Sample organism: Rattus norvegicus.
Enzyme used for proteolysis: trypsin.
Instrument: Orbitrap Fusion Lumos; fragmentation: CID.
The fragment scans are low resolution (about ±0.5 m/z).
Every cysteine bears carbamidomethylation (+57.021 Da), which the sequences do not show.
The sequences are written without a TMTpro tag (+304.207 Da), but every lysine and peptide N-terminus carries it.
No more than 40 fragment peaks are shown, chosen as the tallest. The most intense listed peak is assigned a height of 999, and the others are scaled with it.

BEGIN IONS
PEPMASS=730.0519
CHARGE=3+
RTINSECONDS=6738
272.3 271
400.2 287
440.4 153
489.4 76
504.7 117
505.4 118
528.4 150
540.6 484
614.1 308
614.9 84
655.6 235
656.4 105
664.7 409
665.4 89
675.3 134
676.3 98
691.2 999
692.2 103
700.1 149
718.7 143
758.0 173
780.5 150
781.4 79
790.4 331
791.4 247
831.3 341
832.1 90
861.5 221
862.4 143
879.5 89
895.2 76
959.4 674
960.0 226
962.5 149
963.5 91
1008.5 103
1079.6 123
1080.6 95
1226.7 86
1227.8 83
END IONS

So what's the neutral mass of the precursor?
Applying (m/z − 1.00728) × 3 yields 2187.134 Da.

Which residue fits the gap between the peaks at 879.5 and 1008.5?
Between the peaks lies a gap of 129.0, matching glutamate (E), for which the residue mass is 129.0.

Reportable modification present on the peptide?
No, there is none to report.

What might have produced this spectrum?
ALYQVEAFTADFQQPR, probability 99%

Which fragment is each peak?
272.3 y2 | 400.2 y3 | 440.4 b5²⁺ | 489.4 b2 | 528.4 y4 | 540.6 b7²⁺ | 614.1 b8²⁺ | 655.6 y11²⁺ or b9-H2O²⁺ | 664.7 b9²⁺ | 675.3 y5 | 691.2 b10-H2O²⁺ | 700.1 b10²⁺ | 780.5 b4 | 781.4 b4 isotope | 790.4 y6 | 831.3 b12²⁺ | 861.5 y7 | 862.4 y7 isotope | 879.5 b5 | 895.2 b13²⁺ | 959.4 b14²⁺ | 962.5 y8 | 963.5 y8 isotope | 1008.5 b6 | 1079.6 b7 | 1080.6 b7 isotope | 1226.7 b8 | 1227.8 b8 isotope

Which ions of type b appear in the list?
b2, b4, b5, b6, b7, b8, b9, b10, b12, b13 and b14.

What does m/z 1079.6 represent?
m/z 1079.6 is identified as b7, representing the first 7 residues (ALYQVEA), charge 1+.

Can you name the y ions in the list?
y2, y3, y4, y5, y6, y7 and y8.

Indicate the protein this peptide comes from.
Serpin family A member 3M (Serpina3m, F1LR92), residues 157 to 172.